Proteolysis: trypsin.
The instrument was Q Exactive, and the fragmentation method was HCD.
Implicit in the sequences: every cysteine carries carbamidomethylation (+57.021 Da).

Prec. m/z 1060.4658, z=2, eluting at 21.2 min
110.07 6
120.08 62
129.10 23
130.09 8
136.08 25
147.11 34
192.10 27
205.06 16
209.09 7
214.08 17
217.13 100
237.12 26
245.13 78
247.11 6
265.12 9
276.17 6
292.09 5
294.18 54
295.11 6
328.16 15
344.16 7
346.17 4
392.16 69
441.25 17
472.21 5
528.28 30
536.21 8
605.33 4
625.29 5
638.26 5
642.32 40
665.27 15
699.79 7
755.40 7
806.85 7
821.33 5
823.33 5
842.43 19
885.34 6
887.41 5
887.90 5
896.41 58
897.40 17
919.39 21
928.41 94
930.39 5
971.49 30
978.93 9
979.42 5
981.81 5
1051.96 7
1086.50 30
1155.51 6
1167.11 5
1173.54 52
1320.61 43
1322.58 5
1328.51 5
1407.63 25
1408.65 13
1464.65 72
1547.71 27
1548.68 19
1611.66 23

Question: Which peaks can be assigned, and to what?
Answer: 147.11: y1 +K | 294.18: y2 +F | 441.25: y3 +F | 528.28: y4 +S | 642.32: y5 +N | 755.40: y6 +L | 842.43: y7 +S | 971.49: y8 +E | 1086.50: y9 +D | 1173.54: y10 +S | 1320.61: y11 +F | 1407.63: y12 +S | 1464.65: y13 +G | 1611.66: y14 +M(+15.99) | 928.41: y16 2+ +PF | 978.93: y17 2+ +T | 265.12: b2 +YT | 129.10: y1-H2O | 130.09: y1-NH3 | 276.17: y2-H2O | 625.29: y5-NH3 | 1155.51: y10-H2O | 896.41: y16-CH4SO 2+ | 919.39: y16-H2O 2+ | 247.11: b2-H2O | 344.16: b3-H2O | 638.26: b5-H2O | 237.12: a2 | 1051.96: prec-NH3 2+ | 205.06: internal-M(+15.99)G | 217.13: internal-PF-CO | 245.13: internal-PF | 292.09: internal-M(+15.99)GS | 295.11: internal-FM(+15.99) | 328.16: internal-TPF-H2O | 346.17: internal-TPF | 392.16: internal-PFM(+15.99) | 536.21: internal-PFM(+15.99)GS | 120.08: Imm-F | 136.08: Imm-Y

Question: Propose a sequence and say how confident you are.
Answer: YTPFM(+15.99)GSFSDESLNSFFK (prob. 99%)

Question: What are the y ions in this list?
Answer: y1, y2, y3, y4, y5, y6, y7, y8, y9, y10, y11, y12, y13, y14, y16 and y17.

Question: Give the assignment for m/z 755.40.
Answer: Peak at m/z 755.40, assigned y6: the last 6 residues (LNSFFK), charge 1+.